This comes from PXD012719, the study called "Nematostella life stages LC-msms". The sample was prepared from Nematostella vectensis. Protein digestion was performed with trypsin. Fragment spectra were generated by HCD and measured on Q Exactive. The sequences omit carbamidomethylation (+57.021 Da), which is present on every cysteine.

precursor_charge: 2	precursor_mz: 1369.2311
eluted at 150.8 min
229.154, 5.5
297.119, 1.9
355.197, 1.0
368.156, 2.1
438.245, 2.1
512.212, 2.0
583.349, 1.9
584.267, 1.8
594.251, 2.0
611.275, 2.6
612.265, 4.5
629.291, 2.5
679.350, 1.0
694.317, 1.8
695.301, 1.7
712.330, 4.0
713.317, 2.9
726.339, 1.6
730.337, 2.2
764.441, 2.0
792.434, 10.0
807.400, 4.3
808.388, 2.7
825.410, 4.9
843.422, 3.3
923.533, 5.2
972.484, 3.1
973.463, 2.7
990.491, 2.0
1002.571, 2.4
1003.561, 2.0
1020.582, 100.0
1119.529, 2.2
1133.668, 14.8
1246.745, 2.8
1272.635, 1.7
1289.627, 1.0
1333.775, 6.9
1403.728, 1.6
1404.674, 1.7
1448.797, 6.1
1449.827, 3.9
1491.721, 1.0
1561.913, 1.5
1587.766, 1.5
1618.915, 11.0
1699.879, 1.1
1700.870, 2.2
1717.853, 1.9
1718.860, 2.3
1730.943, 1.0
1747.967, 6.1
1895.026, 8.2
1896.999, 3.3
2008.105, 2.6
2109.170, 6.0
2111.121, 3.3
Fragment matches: 229.154 [y2 +PL], 583.349 [y6], 923.533 [y9 +PSR], 1020.582 [y10 +P], 1133.668 [y11 +L], 1246.745 [y12 +I], 1333.775 [y13 +S], 1448.797 [y14 +D], 1561.913 [y15 +L], 1618.915 [y16 +G], 1747.967 [y17 +E], 1895.026 [y18 +F], 2008.105 [y19 +L], 2109.170 [y20 +T], 629.291 [b7], 730.337 [b8 +T], 843.422 [b9 +L], 990.491 [b10 +F], 1119.529 [b11 +E], 1289.627 [b13 +GL], 1404.674 [b14 +D], 1491.721 [b15 +S], 1717.853 [b17 +IL], 1002.571 [y10-H2O], 1003.561 [y10-NH3], 1730.943 [y17-NH3], 297.119 [b3-H2O], 368.156 [b4-H2O], 512.212 [b6-H2O], 611.275 [b7-H2O], 612.265 [b7-NH3], 712.330 [b8-H2O], 713.317 [b8-NH3], 825.410 [b9-H2O], 972.484 [b10-H2O], 973.463 [b10-NH3], 1587.766 [b16-NH3], 1699.879 [b17-H2O], 355.197 [PSGL internal], 438.245 [PPSR internal], 1718.860 [b17+i]
Sequences that fit:
  EANASGVTLFEGLDSILPPSRPSGLPL (99%)
Calculated mass: 2736.4334 Da; Mass error: +5.2 ppm; Precursor neutral mass: 2736.448 Da; Cleavage: one end was not made by the enzyme